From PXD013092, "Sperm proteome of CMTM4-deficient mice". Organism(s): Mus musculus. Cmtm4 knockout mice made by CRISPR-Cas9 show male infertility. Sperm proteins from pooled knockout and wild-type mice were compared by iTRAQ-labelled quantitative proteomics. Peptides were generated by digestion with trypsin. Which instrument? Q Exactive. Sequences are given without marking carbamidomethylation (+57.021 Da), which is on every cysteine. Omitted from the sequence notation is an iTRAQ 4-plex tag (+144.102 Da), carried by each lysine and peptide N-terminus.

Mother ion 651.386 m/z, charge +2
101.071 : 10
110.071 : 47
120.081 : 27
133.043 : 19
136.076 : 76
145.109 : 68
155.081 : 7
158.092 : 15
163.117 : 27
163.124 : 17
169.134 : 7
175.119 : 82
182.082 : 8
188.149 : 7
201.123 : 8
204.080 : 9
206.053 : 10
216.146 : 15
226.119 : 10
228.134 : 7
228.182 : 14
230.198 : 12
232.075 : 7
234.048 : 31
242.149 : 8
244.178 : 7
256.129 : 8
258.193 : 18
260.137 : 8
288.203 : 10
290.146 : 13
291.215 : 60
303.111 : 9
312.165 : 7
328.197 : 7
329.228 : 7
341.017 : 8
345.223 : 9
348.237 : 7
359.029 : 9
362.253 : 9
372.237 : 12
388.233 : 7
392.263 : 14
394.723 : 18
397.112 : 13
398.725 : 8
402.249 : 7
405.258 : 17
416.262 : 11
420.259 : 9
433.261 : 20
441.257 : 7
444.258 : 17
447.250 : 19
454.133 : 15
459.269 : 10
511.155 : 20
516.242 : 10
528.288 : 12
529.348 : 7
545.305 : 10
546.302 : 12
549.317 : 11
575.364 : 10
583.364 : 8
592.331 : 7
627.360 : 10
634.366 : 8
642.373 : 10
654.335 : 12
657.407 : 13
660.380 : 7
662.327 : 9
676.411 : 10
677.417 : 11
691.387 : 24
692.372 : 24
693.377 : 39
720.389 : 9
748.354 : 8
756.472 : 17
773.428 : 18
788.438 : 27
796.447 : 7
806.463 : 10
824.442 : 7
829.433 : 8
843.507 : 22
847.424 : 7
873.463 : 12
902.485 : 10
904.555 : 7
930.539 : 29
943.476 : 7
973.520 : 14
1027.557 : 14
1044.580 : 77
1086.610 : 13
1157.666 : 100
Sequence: LNSSVQLAGLR (confident, 99%)
Mods: only the fixed ones
Calculated monoisotopic mass: 1300.7585 Da
Backbone bonds with an ion: 10 of 10
Organism: Mus musculus
Precursor neutral mass: 1300.757 Da
Order not shown by the fragments: none
Assigned peaks: 101.071 [Q immonium], 145.109 [intact tag], 158.092 [y1-NH3], 175.119 [y1], 230.198 [a1], 242.149 [internal-LAG], 258.193 [b1], 288.203 [y2], 328.197 [y3-NH3], 345.223 [y3], 372.237 [b2], 416.262 [y4], 441.257 [b3-H2O], 459.269 [b3], 528.288 [b4-H2O], 529.348 [y5], 546.302 [b4], 627.360 [b5-H2O], 657.407 [y6], 756.472 [y7], 773.428 [b6], 843.507 [y8], 930.539 [y9], 1027.557 [y10-NH3], 1044.580 [y10]